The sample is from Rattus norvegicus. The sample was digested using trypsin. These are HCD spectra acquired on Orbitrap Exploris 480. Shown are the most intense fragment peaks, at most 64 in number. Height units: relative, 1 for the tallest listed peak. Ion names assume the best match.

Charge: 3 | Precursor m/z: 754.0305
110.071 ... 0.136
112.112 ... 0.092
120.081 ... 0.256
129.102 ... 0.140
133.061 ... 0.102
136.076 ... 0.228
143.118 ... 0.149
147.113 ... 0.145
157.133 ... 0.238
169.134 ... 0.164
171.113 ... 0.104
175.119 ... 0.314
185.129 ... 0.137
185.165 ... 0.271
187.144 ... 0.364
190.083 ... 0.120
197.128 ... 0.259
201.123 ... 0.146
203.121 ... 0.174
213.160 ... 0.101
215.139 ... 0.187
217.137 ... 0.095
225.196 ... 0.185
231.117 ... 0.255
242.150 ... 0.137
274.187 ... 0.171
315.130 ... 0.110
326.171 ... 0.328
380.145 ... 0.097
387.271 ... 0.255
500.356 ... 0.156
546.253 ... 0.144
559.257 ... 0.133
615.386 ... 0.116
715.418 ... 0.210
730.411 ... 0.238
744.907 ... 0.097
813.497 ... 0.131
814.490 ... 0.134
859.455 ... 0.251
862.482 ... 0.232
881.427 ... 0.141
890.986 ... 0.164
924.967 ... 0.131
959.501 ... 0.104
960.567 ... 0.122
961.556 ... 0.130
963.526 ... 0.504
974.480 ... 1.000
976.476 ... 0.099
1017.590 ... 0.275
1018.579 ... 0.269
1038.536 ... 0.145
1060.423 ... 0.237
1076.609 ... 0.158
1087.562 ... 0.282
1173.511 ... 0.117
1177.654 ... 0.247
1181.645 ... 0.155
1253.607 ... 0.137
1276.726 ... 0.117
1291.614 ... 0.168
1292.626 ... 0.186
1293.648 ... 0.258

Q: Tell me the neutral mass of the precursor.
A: Using (m/z − 1.00728) × 3, the mass is 2259.070 Da.

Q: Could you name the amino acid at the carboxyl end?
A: Residue: arginine (R).

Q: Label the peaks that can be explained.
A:
175.119: y1+
274.187: y2+
315.130: b3+
387.271: y3+
500.356: y4+
559.257: b5+
615.386: y5+
730.411: y6+
859.455: y7+
974.480: y8+
1060.423: b9+
1087.562: y9+
1173.511: b10+

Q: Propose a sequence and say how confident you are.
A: AQDMLQEEDLIDEDDILVR (99%)
Probably co-isolated: MVVTLTFGDVVAVR/2 at m/z 753.92, with b2+ 231.117, y8+ 862.482, y9+ 963.526, y10+ 1076.609, y11+ 1177.654, y12+ 1276.726